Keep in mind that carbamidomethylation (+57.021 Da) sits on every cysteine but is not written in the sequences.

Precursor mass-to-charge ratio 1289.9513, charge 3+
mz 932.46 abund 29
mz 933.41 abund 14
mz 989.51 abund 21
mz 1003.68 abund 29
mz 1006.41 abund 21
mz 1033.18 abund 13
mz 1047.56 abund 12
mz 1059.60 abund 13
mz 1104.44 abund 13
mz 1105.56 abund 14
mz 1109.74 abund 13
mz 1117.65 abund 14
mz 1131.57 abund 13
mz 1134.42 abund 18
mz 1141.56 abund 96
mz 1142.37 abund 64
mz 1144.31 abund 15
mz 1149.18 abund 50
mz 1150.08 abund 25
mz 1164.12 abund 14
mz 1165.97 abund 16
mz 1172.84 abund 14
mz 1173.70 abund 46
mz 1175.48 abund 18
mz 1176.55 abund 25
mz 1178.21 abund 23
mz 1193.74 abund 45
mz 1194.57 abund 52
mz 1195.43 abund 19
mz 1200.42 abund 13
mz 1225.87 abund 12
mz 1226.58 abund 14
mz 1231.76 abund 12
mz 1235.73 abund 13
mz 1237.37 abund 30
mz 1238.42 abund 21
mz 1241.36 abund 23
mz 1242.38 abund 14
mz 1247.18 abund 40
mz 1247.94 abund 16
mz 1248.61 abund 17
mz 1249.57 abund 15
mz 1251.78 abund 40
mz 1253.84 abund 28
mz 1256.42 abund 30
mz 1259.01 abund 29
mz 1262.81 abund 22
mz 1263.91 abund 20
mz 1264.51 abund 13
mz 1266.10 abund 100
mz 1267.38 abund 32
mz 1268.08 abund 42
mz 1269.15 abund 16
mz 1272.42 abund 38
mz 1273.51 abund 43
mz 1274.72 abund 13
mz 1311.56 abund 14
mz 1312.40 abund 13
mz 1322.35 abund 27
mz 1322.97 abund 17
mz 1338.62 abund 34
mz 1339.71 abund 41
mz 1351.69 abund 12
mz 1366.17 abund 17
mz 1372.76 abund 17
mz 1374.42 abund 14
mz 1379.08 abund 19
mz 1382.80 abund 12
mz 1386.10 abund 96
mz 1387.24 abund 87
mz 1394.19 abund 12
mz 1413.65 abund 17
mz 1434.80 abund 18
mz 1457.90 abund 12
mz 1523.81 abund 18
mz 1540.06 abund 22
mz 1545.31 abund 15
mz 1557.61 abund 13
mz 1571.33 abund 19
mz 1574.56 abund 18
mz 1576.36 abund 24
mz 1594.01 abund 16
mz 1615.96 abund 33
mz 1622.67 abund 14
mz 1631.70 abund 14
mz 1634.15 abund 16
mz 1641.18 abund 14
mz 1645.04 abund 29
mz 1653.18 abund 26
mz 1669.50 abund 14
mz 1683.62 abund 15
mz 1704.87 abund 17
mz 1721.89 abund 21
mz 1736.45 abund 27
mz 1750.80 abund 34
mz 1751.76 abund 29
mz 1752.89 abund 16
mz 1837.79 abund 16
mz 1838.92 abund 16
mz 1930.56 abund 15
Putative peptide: IGQVALGGGGGNPFLGQQVSQQSDYSM(+15.99)ATADVIDSEVR (90%)
Formula: C163H259N47O60S; Theoretical neutral mass: 3866.8381 Da; Error: -1.6 ppm; Matched intensity: 13%; Bonds covered: 9 of 37; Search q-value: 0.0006; Protein match: AAA+ ATPase domain-containing protein (KP509_14G083900, A0A8T2T9V3); Precursor neutral mass: 3866.832 Da
Matched peaks: {"y8": 932.46, "y8 isotope": 933.41, "b22++": 1047.56, "y19++": 1059.60, "y10": 1104.44, "y11": 1175.48, "b26++": 1273.51, "y24++ or y12": 1322.35, "b15": 1338.62, "b28++": 1382.80, "b17": 1523.81, "b19": 1750.80, "b19 isotope": 1751.76, "b20": 1837.79, "b20 isotope": 1838.92}

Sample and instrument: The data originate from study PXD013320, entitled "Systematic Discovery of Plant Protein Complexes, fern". Sampled organism(s): Ceratopteris richardii. Conditions of this sample: run type: fraction series; material: frond extract; extract: native extract, size exclusion chromatography. Proteins were cut into peptides with trypsin. Note that the instrument was Orbitrap Fusion. Expect fragment mass errors of up to 0.5 m/z.